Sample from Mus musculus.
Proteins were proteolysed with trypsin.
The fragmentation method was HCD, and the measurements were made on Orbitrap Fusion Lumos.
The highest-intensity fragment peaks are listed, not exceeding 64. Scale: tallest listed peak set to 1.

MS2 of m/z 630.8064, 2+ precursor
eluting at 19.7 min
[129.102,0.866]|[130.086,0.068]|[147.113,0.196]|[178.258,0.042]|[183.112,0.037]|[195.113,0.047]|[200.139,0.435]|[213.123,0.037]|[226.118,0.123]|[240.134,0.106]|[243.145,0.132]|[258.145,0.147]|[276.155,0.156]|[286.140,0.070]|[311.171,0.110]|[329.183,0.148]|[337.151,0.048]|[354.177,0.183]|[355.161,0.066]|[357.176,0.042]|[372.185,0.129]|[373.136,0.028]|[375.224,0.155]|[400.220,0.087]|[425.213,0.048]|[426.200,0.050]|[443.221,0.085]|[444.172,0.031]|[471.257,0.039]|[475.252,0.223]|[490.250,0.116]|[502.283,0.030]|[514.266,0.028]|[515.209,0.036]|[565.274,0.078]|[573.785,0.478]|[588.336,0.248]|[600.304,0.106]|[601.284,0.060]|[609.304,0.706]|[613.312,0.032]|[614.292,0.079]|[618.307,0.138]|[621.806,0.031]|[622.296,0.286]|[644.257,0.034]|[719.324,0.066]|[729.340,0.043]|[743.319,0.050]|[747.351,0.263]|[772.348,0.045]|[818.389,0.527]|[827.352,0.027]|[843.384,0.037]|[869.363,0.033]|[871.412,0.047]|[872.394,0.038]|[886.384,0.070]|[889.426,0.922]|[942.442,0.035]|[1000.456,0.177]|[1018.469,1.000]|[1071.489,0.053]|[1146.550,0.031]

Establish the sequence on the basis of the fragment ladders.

The neutral mass of the precursor (m/z 630.8064, 2+) is 1259.598 Da.

y ladder, read from the C-terminal end, beginning with water plus a proton (19.018):
y1 147.113: +128.095 = K
y2 276.155: +129.042 = E
y3 375.224: +99.069 = V
y4 490.250: +115.026 = D
y5 618.307: +128.057 = Q
y6 747.351: +129.044 = E
y7 818.389: +71.038 = A
y8 889.426: +71.037 = A
y9 1018.469: +129.043 = E
Subtracting the last y ion from MH+: 242.14 = a gap that fits E + L/I, or K + N (order open)

Series: b; read from: N-terminus; start: a proton (1.007):
b2 243.145: +242.138 = a gap that fits E + L/I, or K + N (order open)
b3 372.185: +129.040 = E
b4 443.221: +71.036 = A
b5 514.266: +71.045 = A
b 886.384: +372.118 = a gap, left open
Going from the last b ion to the whole peptide (MH+ minus water): 356.21 = a gap, left open

These steps get as far as {242.138}EAAEQDVEK, leaving the gaps open.

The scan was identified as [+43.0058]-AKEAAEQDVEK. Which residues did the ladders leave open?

[+43.0058]-AK weighs 242.138, for the gap of 242.138.
Calculated mass 1259.599 Da; observed 1259.598 Da.

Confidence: probable, 85%
Fragment assignments:
y(9) 1018.47
y(8) 889.43
y(1)-H2O 129.10
y(7) 818.39
y(10) 2+ 573.79
parent-NH3 2+ 622.30
y(6) 747.35
y(1) 147.11
b(3)-H2O 354.18
y(9)-H2O 1000.46
y(2) 276.16
y(3) 375.22
internal-KEA 329.18
y(2)-H2O 258.15
y(5) 618.31
b(2) 243.15
b(3) 372.19
b(2)-NH3 226.12
y(4) 490.25
internal-KEA-H2O 311.17
y(5)-H2O 600.30
internal-KEAA 400.22
b(4) 443.22
y(10)-NH3 2+ 565.27
b(8) 886.38
y(1)-NH3 130.09
b(3)-NH3 355.16
y(5)-NH3 601.28
b(4)-NH3 426.20
b(4)-H2O 425.21
y(8)-H2O 871.41
y(6)-H2O 729.34
y(8)-NH3 872.39
b(8)-NH3 869.36
internal-AEQD 444.17
parent-H2O 2+ 621.81
b(5) 514.27
internal-EQD 373.14